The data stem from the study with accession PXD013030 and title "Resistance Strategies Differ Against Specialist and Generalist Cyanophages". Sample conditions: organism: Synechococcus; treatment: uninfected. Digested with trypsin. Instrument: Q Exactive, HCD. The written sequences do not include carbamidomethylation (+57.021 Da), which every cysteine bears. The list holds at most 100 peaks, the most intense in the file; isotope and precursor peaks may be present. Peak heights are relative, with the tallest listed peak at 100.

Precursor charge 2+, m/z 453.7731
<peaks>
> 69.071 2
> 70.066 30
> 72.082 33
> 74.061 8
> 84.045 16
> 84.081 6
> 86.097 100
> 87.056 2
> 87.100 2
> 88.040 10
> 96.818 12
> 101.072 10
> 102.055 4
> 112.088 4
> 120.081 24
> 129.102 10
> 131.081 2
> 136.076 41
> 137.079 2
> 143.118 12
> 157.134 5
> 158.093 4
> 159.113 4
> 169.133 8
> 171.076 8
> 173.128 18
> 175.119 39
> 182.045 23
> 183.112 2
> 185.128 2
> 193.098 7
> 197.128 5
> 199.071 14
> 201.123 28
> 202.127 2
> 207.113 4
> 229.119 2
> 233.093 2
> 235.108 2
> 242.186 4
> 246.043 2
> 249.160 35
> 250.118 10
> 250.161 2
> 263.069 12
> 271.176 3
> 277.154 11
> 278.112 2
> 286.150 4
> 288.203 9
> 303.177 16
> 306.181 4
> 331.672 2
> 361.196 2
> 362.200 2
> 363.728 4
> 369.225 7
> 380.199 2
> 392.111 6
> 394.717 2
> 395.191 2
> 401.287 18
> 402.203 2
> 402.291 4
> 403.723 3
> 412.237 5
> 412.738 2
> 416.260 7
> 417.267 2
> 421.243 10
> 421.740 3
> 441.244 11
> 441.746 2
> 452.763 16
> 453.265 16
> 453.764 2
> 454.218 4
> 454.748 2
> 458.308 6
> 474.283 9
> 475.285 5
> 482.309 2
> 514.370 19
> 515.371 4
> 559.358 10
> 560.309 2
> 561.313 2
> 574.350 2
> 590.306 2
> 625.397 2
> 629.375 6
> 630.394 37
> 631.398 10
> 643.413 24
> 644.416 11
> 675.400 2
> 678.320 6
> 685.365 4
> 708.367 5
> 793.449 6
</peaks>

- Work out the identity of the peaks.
  86.097  Imm-L/I
136.076  Imm-Y
175.119  y1
630.394  y6
249.160  a2
401.287  y3
277.154  b2
559.358  y5
631.398  y6 M+1
288.203  y2
74.061  Imm-T
793.449  y7
458.308  y4
158.093  y1-NH3
112.088  Imm-R-NH3
402.291  y3 M+1
271.176  y2-NH3
87.100  Imm-L/I M+1
137.079  Imm-Y M+1
250.161  a2 M+1

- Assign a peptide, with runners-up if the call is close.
  1. LYATGIIR, probability 0.99

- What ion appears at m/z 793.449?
  It is y7 at m/z 793.449: the last 7 residues (YATGIIR), charge 1+.

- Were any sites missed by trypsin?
  Missed sites: 0.

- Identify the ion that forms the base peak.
  m/z 86.097 is assigned as Imm-L/I, that is, the immonium ion of leucine or isoleucine.

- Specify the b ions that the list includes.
  b2.